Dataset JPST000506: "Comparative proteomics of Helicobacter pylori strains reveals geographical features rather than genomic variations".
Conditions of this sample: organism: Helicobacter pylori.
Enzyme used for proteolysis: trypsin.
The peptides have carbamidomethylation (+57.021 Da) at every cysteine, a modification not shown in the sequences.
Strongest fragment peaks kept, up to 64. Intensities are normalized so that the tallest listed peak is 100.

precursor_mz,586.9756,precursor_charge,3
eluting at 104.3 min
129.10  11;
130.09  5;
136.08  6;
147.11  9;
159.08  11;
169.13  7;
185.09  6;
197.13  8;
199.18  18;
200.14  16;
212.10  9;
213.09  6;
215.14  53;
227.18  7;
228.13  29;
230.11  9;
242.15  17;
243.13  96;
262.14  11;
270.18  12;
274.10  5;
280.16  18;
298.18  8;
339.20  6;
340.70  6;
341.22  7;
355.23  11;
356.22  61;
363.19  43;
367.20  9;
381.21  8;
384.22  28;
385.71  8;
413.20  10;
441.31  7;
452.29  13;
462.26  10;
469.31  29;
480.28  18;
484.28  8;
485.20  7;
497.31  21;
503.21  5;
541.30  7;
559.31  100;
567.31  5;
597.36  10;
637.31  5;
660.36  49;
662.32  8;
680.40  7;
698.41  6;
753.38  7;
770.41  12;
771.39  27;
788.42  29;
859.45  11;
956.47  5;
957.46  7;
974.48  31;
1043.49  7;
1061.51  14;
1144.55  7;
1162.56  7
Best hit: IEIIQTSN(+0.98)AQTPVTDK, 65% / IEILQTSN(+0.98)AQTPVTDK, 35%
Ion assignments for the first candidate:
129.10  y1-H2O
130.09  y1-NH3
147.11  y1
169.13  internal PV-CO
197.13  internal PV
199.18  internal II-CO
212.10  internal QT-H2O
215.14  a2
227.18  internal II
230.11  internal QT
242.15  internal IQ
243.13  b2
262.14  y2
274.10  internal SN(+0.98)A
280.16  y5(2+)
298.18  internal TPV
355.23  internal IIQ
356.22  b3
363.19  y3
385.71  y7-H2O(2+)
441.31  a4
462.26  y4
469.31  b4
484.28  internal EIIQ
541.30  y5-H2O
559.31  y5
597.36  b5
660.36  y6
680.40  b6-H2O
698.41  b6
770.41  y7-H2O
771.39  y7-NH3
788.42  y7
859.45  y8
956.47  y9-H2O
957.46  y9-NH3
974.48  y9
1043.49  y10-H2O
1061.51  y10
1144.55  y11-H2O
1162.56  y11